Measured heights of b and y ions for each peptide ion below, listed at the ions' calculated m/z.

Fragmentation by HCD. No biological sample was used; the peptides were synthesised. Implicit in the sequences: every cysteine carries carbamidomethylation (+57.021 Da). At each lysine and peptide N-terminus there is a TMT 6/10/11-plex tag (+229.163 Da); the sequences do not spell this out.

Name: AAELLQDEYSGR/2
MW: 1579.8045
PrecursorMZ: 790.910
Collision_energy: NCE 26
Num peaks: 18
175.1190 6 y1
301.2073 22 b1
372.2444 15 b2
482.2358 35 y4
501.2870 30 b3
611.2784 97 y5
614.3711 25 b4
726.3053 4 y6
727.4551 36 b5
854.3639 18 y7
855.5137 8 b6
967.4479 21 y8
970.5406 100 b7
1080.5320 22 y9
1099.5833 36 b8
1209.5746 8 y10
1280.6117 26 y11
1406.7001 4 b11

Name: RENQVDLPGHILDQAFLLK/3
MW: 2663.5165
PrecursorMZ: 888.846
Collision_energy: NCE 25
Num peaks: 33
376.2757 29 y1
486.2590 50 b6 2+
489.3598 28 y2
515.3139 3 b2
542.8011 12 b7 2+
591.3275 4 b8 2+
602.4438 25 y3
619.8382 6 b9 2+
688.3676 48 b10 2+
713.9346 8 y10 2+
744.9097 56 b11 2+
749.5123 40 y4
790.9717 33 y12 2+
801.4517 43 b12 2+
820.5494 23 y5
847.5137 54 y13 2+
856.4838 8 b5
858.9651 100 b13 2+
905.0272 5 y14 2+
922.9944 38 b14 2+
948.6080 45 y6
958.5130 58 b15 2+
971.5108 48 b6
1032.0472 38 b16 2+
1063.6349 29 y7
1084.5948 25 b7
1088.5892 36 b17 2+
1145.1312 28 b18 2+
1176.7190 35 y8
1238.6691 3 b9
1289.8031 11 y9
1580.9362 3 y12
1694.0203 6 y13

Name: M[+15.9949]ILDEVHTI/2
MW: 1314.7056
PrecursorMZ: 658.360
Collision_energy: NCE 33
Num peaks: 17
132.1019 1 y1
233.1496 18 y2
370.2085 49 y3
377.2056 7 b1
469.2769 8 y4
490.2897 7 b2
542.2889 93 b7 2+
592.8128 62 b8 2+
598.3195 8 y5
603.3737 9 b3
713.3464 1 y6
718.4007 21 b4
826.4305 1 y7
847.4433 62 b5
939.5146 1 y8
946.5117 100 b6
1083.5706 2 b7

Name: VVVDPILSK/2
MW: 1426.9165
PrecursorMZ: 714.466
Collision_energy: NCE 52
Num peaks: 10
329.2386 100 b1
376.2757 19 y1
428.3070 45 b2
463.3078 19 y2
527.3754 9 b3
576.3918 11 y3
642.4024 24 b4
689.4759 2 y4
739.4551 2 b5
786.5287 6 y5

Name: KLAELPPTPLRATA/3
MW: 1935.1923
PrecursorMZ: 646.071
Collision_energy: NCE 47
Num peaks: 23
191.1026 4 y2
294.2177 44 b1 2+
314.6925 4 y6 2+
350.7597 48 b2 2+
386.2783 67 b3 2+
418.2408 7 y4
450.7996 100 b4 2+
507.3416 31 b5 2+
531.3250 6 y5
555.8680 8 b6 2+
587.4281 33 b1
628.3777 35 y6
700.5121 15 b2
729.4254 9 y7
771.5493 17 b3
826.4781 28 y8
900.5919 20 b4
923.5309 21 y9
1013.6760 4 b5
1036.6150 4 y10
1165.6576 2 y11
1236.6947 2 y12
1349.7787 1 y13

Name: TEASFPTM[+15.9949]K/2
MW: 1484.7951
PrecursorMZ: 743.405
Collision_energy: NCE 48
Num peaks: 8
331.2179 53 b1
376.2757 36 y1
460.2605 100 b2
531.2976 66 b3
618.3297 70 b4
721.4116 1 y4
765.3980 12 b5
862.4508 1 b6

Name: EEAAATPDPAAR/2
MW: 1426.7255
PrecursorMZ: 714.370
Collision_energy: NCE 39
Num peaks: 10
175.1190 10 y1
359.2128 6 b1
414.2459 100 y4
488.2554 8 b2
559.2925 7 b3
630.3297 9 b4
701.3668 9 b5
802.4144 8 b6
940.4847 1 y10
1014.4941 12 b8

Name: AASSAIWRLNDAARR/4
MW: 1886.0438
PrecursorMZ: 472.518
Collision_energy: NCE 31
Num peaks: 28
175.1190 12 y1
201.6322 1 y3 2+
237.1508 100 y4 2+
301.2073 2 b1
372.2444 3 b2
386.5477 2 y9 3+
402.2572 2 y3
408.2278 4 y7 2+
424.2424 3 y10 3+
447.9214 2 y11 3+
459.2765 6 b3
476.9321 2 y12 3+
486.2783 1 y8 2+
505.9428 2 y13 3+
529.6218 3 y14 3+
536.8087 2 b8 2+
546.3085 11 b4
571.6513 6 b14 3+
579.3180 7 y9 2+
617.3456 17 b5
635.8600 3 y10 2+
650.3722 2 b10 2+
671.3785 2 y11 2+
707.8857 42 b11 2+
714.8946 1 y12 2+
730.4297 3 b6
758.4106 2 y13 2+
793.9291 3 y14 2+